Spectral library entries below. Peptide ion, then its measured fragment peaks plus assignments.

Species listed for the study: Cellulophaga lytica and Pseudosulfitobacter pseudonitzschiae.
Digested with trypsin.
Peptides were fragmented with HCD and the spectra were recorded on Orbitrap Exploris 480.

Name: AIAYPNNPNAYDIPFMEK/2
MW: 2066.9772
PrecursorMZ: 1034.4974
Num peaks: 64
129.102 5 y(1)-H2O+
136.076 17 imm Y
147.113 6 y(1)+
157.134 14 a(2)+
185.128 29 b(2)+
186.124 7
207.113 7
212.103 19 int PN
214.119 8
244.165 4
245.129 7 int PF
256.166 70 b(3)+
258.146 4 y(2)-H2O+
272.169 5
276.157 6 y(2)+
298.151 6
326.145 32 int PNN
376.176 4
391.233 13 a(4)+
407.194 10 y(3)+
419.229 8 b(4)+
489.212 8 int YPNN
505.212 8 int PFME
537.243 6 y(4)-NH3+
554.261 6 y(4)+
561.229 5 int PNAYD
591.252 5
608.278 7 int PNNPNA
651.317 100 y(5)+
662.820 9 y(11)++
663.311 4
674.318 4 int PNAYDI
675.298 4
699.351 6
727.340 6 b(7)-NH3+
744.372 4 b(7)+
764.402 26 y(6)+
771.351 7
816.876 8 y(14)-NH3++
825.385 49 y(14)++
879.424 14 y(7)+
886.364 11
906.917 23 y(15)++
927.438 6
971.461 4
982.434 7
999.461 14
1016.515 6
1024.992 4
1025.503 7
1042.490 20 y(8)+
1043.478 4
1049.441 4
1113.522 11 y(9)+
1227.572 6 y(10)+
1324.624 62 y(11)+
1417.680 4 b(13)+
1418.677 4 b(13)+ isotope
1419.667 7
1421.630 4 y(12)-NH3+
1438.674 10 y(12)+
1563.677 4
1582.732 5
1649.772 37 y(14)+
ID confidence: 0.99

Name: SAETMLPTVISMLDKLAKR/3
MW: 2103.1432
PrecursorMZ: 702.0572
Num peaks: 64
102.055 5 imm E
129.102 20
131.082 23 a(2)+
143.118 4
159.076 22 b(2)+
175.118 5 y(1)+
213.088 4 int ET-H2O
231.097 4 int ET
233.096 5 int TM
235.107 3
255.146 3
288.118 6 b(3)+
298.176 7 int PTV
312.158 3
344.129 8
346.180 3 int TML
371.156 7 b(4)-H2O+
389.168 7 b(4)+
411.259 7 int LPTV
412.291 4
444.213 3
491.294 4
502.194 9 b(5)-H2O+
514.329 7
520.212 3 b(5)+
585.200 3
615.290 4 b(6)-H2O+
615.427 7 y(5)+
616.441 3
637.382 6 y(11)++
645.387 4
687.912 5 y(12)++
693.409 5
696.066 3
696.382 4 precursor-NH3+++
723.788 4
727.434 5 y(13)-H2O++
730.449 6 y(6)+
732.689 4
736.438 100 y(13)++
737.098 5
740.802 3
780.347 4
792.978 30 y(14)++
837.859 3
843.541 6 y(7)+
846.859 12
858.504 12 y(15)++
859.001 15 y(15)++ isotope
900.522 4 y(16)-NH3++
903.387 4
909.027 10 y(16)++
909.534 15 y(16)++ isotope
965.039 4 y(17)-NH3++
973.545 4 y(17)++
974.049 9 y(17)++ isotope
974.570 10 y(8)+
1061.614 16 y(9)+
1131.653 5
1169.386 4
1174.697 13 y(10)+
1175.681 9
1471.894 13 y(13)+
1472.866 6
ID confidence: 0.99

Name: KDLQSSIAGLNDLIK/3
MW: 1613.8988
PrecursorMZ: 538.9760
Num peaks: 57
100.498 3
118.983 2
120.082 7
129.066 7 int AG
129.103 15 y(1)-H2O+
130.087 5 y(1)-NH3+
143.118 7 int GL-CO
147.113 12 y(1)+
171.114 6 int GL
173.129 4
229.117 3 int DL
230.077 4 int ND
242.151 5 int LQ
243.142 4 b(4)++
244.131 3 b(2)+
260.198 9 y(2)+
277.651 4 b(5)-H2O++
300.064 3
303.652 4
312.163 14
320.676 6
321.168 15 b(6)-H2O++
343.163 9 int LND
358.222 7 y(6)++
373.279 5 y(3)+
398.202 3
400.186 8 int GLND
422.249 4 y(8)++
426.240 4
454.198 3
468.248 8 b(4)-NH3+
471.224 5
485.274 11 b(4)+
488.309 6 y(4)+
496.245 5
513.273 13
554.298 11 b(5)-H2O+
572.309 8 b(5)+
584.313 6
602.349 33 y(5)+
606.280 4
623.321 6
624.307 7
626.358 5
641.326 36 b(6)-H2O+
659.334 50 b(6)+
659.451 4
697.398 5
715.438 12 y(6)+
744.440 8
754.407 14 b(7)-H2O+
772.450 100 y(7)+
808.408 3
843.493 66 y(8)+
843.678 6
866.454 8
900.492 6 b(9)+
ID confidence: 0.99

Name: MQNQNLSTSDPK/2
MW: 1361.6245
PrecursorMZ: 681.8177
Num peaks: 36
100.577 15
101.015 12
104.053 41 imm M
110.071 44
126.869 14
129.102 80 y(1)-H2O+
147.113 28 y(1)+
149.074 23
154.713 15
204.133 17
209.104 23
228.134 32
234.144 19
244.165 100 y(2)+
255.087 14
260.106 31 b(2)+
281.469 14
341.157 100
341.205 19
374.148 20 b(3)+
407.241 34
422.163 20
454.236 28
469.259 19
478.271 66
549.310 68
628.858 19
634.302 36 y(6)+
663.344 21
664.336 77
672.841 29
747.384 23 y(7)+
861.425 33 y(8)+
1102.514 27
1103.522 64 y(10)+
1158.856 17
ID confidence: 0.90